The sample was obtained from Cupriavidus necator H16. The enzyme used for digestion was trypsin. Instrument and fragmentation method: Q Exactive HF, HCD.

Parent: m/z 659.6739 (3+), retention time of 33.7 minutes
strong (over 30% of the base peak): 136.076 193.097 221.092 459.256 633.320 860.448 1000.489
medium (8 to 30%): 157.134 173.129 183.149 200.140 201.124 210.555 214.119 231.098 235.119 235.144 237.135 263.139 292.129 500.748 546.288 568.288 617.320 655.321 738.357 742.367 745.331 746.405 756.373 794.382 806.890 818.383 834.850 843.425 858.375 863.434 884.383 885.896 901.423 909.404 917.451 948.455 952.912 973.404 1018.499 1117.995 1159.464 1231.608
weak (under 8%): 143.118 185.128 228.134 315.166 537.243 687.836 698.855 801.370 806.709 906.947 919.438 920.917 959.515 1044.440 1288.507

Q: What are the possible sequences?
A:
1. VYPHASYVTVNISSPNTK, 99%

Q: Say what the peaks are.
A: 136.076 = imm. Y | 173.129 = internal-VT-CO | 200.140 = internal-NI-CO | 201.124 = internal-VT | 214.119 = internal-VN | 228.134 = internal-NI | 235.119 = internal-PH | 235.144 = a2 | 263.139 = b2 | 315.166 = internal-TVN | 459.256 = y4 | 500.748 = b9-H2O++ | 546.288 = y5 | 568.288 = b5 | 633.320 = y6 | 655.321 = b6 | 746.405 = y7 | 818.383 = b7 | 843.425 = y8-NH3 | 860.448 = y8 | 906.947 = b17-H2O++ | 917.451 = b8 | 959.515 = y9 | 1000.489 = b9-H2O | 1018.499 = b9 | 1231.608 = b11

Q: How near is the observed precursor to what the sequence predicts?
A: theoretical_mz=659.6741; error=-0.2 ppm.